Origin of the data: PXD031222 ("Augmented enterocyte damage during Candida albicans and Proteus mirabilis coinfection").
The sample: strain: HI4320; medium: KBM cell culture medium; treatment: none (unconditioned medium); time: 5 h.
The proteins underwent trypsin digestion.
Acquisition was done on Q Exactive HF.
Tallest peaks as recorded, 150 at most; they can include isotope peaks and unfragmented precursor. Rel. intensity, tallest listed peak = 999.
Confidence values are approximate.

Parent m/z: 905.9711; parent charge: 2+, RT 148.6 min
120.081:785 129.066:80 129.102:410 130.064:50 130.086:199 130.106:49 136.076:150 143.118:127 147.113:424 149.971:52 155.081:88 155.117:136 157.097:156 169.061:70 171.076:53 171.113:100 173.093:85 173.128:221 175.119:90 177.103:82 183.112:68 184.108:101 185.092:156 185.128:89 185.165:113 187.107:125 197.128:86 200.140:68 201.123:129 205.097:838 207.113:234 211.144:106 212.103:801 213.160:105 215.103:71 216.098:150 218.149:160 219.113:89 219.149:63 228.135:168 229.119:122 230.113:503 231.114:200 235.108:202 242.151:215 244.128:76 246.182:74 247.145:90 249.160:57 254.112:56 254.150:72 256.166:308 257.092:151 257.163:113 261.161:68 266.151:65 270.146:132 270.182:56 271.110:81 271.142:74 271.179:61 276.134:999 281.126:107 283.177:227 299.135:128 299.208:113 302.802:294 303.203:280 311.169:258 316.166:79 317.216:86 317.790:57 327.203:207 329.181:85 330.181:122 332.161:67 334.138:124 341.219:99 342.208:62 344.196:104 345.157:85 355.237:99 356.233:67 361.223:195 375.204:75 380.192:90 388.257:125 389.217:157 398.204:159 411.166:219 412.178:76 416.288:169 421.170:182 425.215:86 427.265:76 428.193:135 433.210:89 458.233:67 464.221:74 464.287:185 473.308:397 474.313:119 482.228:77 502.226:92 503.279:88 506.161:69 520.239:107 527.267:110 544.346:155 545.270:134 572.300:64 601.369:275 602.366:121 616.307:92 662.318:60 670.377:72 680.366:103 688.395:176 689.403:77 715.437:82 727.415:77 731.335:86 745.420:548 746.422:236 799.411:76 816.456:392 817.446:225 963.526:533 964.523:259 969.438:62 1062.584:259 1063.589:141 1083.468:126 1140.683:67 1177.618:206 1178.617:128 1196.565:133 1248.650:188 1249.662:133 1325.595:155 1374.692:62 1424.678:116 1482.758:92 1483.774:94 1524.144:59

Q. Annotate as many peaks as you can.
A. 147.113 = y1 +K, 246.182 = y2 +V, 303.203 = y3 +G, 416.288 = y4 +L, 473.308 = y5 +G, 544.346 = y6 +A, 601.369 = y7 +G, 688.395 = y8 +S, 745.420 = y9 +G, 816.456 = y10 +A, 963.526 = y11 +F, 1062.584 = y12 +V, 1177.618 = y13 +D, 1248.650 = y14 +A, 1482.758 = y16 +SF, 129.066 = b2 +GA, 230.113 = b3 +T, 329.181 = b4 +V, 129.102 = y1-H2O, 130.086 = y1-NH3, 727.415 = y9-H2O, 212.103 = b3-H2O, 311.169 = b4-H2O, 398.204 = b5-H2O, 545.270 = b6-H2O, 616.307 = b7-H2O, 731.335 = b8-H2O, 216.098 = internal AGS, 228.135 = internal GLG, 242.151 = internal AGL, 270.182 = internal LGV, 327.203 = internal GLGV, 334.138 = internal FAD, 375.204 = internal VFAG, 421.170 = internal SFAD, 433.210 = internal FADV, 120.081 = immonium F, 130.106 = y1-H2O iso1, 231.114 = b3 iso1, 474.313 = y5 iso1, 689.403 = y8 iso1, 746.422 = y9 iso1, 964.523 = y11 iso1, 1063.589 = y12 iso1, 1178.617 = y13 iso1, 1249.662 = y14 iso1, 1483.774 = y16 iso1

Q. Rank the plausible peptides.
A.
#1 GATVSFADVFAGSGAGLGVK	99%
Apparently also in the isolation window: FGALVELNC[Carbamidomethyl]ETDFVAK, charge 2, m/z 906.94; its peaks: 205.097 = b2, 218.149 = y2, 276.134 = b3, 317.216 = y3, 389.217 = b4, 464.287 = y4, 680.366 = y6, 969.438 = y8, 1196.565 = y10, 1325.595 = y11, 1424.678 = y12